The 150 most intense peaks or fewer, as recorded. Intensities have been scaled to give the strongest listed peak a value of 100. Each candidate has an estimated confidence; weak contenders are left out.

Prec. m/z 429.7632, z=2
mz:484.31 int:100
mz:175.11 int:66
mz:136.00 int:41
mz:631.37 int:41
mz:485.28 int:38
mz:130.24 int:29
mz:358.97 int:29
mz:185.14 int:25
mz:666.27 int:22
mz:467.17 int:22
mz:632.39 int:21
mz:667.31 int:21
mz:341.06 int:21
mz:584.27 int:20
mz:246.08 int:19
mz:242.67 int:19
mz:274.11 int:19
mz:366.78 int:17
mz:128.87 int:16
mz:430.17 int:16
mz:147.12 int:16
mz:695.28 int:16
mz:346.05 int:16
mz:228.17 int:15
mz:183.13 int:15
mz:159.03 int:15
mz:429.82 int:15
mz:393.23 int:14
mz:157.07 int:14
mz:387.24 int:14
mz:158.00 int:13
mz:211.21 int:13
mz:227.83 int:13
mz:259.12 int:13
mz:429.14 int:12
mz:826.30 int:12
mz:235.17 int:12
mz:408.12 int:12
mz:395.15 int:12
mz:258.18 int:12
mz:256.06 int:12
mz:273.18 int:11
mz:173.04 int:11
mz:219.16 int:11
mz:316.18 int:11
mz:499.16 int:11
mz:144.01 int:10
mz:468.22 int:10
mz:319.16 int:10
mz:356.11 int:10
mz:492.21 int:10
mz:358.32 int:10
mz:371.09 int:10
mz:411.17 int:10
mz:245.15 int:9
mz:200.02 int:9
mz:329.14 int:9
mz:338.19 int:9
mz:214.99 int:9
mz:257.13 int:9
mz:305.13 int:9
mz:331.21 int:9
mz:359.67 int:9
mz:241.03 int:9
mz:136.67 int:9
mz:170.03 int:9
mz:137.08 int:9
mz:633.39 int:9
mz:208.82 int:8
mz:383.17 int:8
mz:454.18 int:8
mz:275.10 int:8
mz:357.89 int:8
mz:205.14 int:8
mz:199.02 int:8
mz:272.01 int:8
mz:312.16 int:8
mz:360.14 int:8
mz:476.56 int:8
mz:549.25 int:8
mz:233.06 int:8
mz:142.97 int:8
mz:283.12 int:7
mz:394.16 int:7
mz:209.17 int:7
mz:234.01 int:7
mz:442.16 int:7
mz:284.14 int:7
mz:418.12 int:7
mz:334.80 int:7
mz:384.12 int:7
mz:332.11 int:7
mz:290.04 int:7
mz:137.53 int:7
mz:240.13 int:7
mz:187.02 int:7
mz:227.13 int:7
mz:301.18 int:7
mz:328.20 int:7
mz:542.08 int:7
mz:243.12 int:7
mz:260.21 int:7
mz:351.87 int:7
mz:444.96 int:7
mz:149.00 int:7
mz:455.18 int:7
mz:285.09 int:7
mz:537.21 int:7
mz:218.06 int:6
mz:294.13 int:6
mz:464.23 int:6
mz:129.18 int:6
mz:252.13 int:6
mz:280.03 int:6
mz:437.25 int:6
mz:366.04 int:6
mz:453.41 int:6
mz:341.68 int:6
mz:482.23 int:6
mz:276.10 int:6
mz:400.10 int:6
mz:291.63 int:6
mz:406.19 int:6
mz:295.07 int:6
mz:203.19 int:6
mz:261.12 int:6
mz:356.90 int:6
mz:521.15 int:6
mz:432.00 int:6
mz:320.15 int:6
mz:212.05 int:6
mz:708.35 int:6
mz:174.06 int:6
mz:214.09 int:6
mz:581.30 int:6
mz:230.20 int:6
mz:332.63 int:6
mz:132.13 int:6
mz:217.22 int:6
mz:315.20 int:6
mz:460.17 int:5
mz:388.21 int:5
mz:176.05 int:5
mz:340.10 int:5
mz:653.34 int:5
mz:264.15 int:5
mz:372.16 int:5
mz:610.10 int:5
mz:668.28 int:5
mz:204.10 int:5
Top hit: AGVFPLVR
Confidence: confident
PTMs: none; Elemental formula: C41H67N11O9; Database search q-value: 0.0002; Source protein: NADH/Ubiquinone/plastoquinone (Complex I) (Tery_1615, Q115D0); Neutral mass: 857.512 Da
Matched peaks: 157.07 [y1-H2O] | 175.11 [y1] | 228.17 [b3] | 274.11 [y2] | 387.24 [y3] | 484.31 [y4] | 485.28 [y4 M+1] | 631.37 [y5] | 632.39 [y5 M+1]

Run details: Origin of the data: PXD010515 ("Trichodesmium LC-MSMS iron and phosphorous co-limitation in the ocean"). Source species: Trichodesmium erythraeum IMS101. Conditions of this sample: strain: IMS101. The proteins underwent trypsin digestion. Instrument for these spectra: Orbitrap Fusion. Fragments were measured at unit resolution, so match them within 0.5 m/z.